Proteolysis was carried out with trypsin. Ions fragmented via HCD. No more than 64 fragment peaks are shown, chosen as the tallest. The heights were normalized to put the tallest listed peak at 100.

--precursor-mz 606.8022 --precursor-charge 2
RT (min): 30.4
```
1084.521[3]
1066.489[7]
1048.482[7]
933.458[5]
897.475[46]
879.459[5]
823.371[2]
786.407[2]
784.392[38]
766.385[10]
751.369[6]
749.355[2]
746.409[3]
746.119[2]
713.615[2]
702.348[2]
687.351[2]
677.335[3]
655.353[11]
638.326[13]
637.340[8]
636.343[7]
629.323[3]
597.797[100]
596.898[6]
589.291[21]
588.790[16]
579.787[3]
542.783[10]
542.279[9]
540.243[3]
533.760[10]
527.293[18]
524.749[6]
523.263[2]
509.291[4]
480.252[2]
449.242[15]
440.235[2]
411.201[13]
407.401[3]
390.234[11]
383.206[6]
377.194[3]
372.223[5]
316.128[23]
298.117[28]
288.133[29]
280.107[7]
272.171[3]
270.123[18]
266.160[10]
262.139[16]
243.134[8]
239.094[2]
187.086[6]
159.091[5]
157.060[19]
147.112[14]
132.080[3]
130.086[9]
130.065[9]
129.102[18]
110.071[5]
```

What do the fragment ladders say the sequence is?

For the precursor at m/z 606.8022 in charge state 2+, the neutral mass is 1211.590 Da.

Reading the y ions from the C-terminus, with water plus a proton (19.018) as the start:
y1 147.112: +128.094 = K
y2 262.139: +115.027 = D
y3 390.234: +128.095 = K
y4 527.293: +137.059 = H
y5 655.353: +128.060 = Q
y6 784.392: +129.039 = E
y7 897.475: +113.083 = L/I
End of the y ladder to MH+: 315.12 = a gap consistent with E + W

Reading from the N-terminal end, the b series starts at a proton (1.007):
b2 316.128: +315.121 = a gap consistent with E + W
b 823.371: +507.243 = an unresolved gap
b 1066.489: +243.118 = a gap consistent with D + K, or G + W, or R + S
Last b -> MH+ - H2O (whole peptide): 128.10 = K

These singly charged ions give only part of the sequence: <315.121>LEQHKDK. L is written for L/I.

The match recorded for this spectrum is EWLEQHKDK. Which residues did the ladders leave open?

EW weighs 315.122, for the gap of 315.121.
The whole peptide comes to 1211.593 Da, against 1211.590 measured.

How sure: very strong, 99%
Fragment assignments: 147.112 = y1; 262.139 = y2; 390.234 = y3; 527.293 = y4; 655.353 = y5; 784.392 = y6; 897.475 = y7; 449.242 = y7++; 542.279 = y8++; 316.128 = b2; 823.371 = b6; 1066.489 = b8; 129.102 = y1-H2O; 130.086 = y1-NH3; 372.223 = y3-H2O; 637.340 = y5-H2O; 638.326 = y5-NH3; 766.385 = y6-H2O; 879.459 = y7-H2O; 440.235 = y7-H2O++; 298.117 = b2-H2O; 411.201 = b3-H2O; 540.243 = b4-H2O; 933.458 = b7-H2O; 1048.482 = b8-H2O; 524.749 = b8-H2O++; 288.133 = a2; 597.797 = precursor-H2O++; 243.134 = LE internal; 266.160 = HK internal; 523.263 = EQHK internal; 110.071 = imm. H; 159.091 = imm. W; 542.783 = y8++ isotope